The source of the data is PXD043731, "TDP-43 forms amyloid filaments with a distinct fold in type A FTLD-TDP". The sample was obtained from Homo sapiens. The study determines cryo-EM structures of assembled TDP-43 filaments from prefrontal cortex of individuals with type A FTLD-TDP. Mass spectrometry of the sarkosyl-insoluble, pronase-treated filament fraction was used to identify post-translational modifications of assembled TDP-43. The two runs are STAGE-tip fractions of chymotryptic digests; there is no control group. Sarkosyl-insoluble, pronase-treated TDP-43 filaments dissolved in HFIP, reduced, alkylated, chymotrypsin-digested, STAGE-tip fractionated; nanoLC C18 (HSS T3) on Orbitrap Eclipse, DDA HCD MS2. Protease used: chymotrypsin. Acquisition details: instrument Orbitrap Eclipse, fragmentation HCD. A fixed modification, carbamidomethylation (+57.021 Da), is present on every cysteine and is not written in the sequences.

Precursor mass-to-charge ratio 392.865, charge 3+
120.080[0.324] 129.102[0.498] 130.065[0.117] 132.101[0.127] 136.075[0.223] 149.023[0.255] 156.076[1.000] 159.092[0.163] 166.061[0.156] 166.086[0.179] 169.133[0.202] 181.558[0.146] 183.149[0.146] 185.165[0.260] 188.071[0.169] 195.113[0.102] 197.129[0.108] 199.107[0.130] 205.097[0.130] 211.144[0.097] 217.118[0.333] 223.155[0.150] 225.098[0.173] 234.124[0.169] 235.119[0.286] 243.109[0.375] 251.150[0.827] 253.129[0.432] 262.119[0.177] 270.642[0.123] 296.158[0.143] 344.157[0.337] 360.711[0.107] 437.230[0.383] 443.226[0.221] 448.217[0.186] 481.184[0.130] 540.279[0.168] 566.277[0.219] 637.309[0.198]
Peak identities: 156.076 (y1+ +H); 243.109 (y2+ +S); 344.157 (y3+ +T); 443.226 (y4+ +V); 540.279 (y5+ +P); 270.642 (y5++); 251.150 (b2+ +LH); 437.230 (b3+ +W); 566.277 (b4+ +E); 637.309 (b5+ +A); 225.098 (y2-H2O+); 223.155 (a2+); 169.133 (internal-PV-CO); 197.129 (internal-PV); 159.092 (imm. W)
ID: LHWEAPVTSH
Conf.: very high
Alternative assignments: none
Modified residues: none; Monoisotopic mass: 1175.5724 Da; Intensity explained: 48%; Species: Homo sapiens; Residues whose order the peaks leave open: L1-H2